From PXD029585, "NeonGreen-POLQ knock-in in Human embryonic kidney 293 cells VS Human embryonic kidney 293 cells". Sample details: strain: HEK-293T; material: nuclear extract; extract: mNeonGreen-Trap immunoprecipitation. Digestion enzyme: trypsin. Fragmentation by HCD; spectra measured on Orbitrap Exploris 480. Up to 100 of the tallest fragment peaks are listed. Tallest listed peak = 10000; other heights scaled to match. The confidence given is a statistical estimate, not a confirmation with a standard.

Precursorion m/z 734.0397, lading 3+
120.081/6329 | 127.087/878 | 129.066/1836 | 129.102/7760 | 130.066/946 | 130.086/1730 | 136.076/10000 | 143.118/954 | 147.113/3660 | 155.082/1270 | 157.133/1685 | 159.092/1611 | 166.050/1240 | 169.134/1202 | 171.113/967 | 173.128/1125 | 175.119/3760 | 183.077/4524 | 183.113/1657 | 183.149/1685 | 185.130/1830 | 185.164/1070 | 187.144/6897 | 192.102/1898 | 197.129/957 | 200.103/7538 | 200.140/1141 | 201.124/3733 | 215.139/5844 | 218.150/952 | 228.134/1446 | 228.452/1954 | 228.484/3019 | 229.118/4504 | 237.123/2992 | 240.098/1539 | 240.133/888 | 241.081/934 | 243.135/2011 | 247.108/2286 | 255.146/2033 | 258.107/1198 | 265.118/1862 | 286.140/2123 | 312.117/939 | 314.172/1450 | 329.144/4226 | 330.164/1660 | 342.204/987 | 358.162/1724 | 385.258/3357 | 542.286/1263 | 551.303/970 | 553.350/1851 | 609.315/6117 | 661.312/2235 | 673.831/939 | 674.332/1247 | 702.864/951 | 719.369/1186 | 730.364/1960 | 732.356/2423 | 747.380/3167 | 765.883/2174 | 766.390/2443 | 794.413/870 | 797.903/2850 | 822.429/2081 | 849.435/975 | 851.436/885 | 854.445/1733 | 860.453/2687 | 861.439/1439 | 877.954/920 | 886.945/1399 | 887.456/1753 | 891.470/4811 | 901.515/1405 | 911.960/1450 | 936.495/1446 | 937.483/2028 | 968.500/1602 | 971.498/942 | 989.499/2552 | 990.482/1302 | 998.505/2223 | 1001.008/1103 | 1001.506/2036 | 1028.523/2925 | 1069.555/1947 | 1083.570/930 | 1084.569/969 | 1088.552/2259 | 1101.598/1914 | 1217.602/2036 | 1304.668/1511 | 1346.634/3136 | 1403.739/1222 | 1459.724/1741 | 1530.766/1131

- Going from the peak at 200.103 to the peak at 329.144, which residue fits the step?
  The step is 129.041; glutamate (E) has residue mass 129.043 and matches it.

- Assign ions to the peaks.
    147.113 y_1 +K
  218.150 y_2 +A
  661.312 y_6
  732.356 y_7 +A
  860.453 y_8 +K
  989.499 y_9 +E
  1088.552 y_10 +V
  1217.602 y_11 +E
  609.315 y_11++
  1346.634 y_12 +E
  673.831 y_12++
  1459.724 y_13 +L
  730.364 y_13++
  1530.766 y_14 +A
  765.883 y_14++
  822.429 y_15++ +L
  886.945 y_16++ +E
  936.495 y_17++ +V
  1001.008 y_18++ +E
  200.103 b_2 +AQ
  329.144 b_3 +E
  129.102 y_1-H2O
  130.086 y_1-NH3
  200.140 y_2-H2O
  201.124 y_2-NH3
  358.162 y_7-NH3++
  971.498 y_9-H2O
  877.954 y_16-H2O++
  183.077 b_2-NH3
  312.117 b_3-NH3
  240.098 int AGE-H2O
  258.107 int AGE
  314.172 int ELA
  342.204 int VEL
  674.332 y_12++ iso1
  766.390 y_14++ iso1
  1001.506 y_18++ iso1

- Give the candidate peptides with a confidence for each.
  {"AQEVELALEEVEKAGEEQAK": 0.99}

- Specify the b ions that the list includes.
  b2 and b3.

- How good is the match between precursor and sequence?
  Computed m/z 734.0375, giving +3.0 ppm error.

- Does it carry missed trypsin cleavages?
  Cleavage did not occur after K13; the total is 1.

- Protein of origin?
  Centrosomal protein of 290 kDa (CEP290, O15078), residues 63 to 82.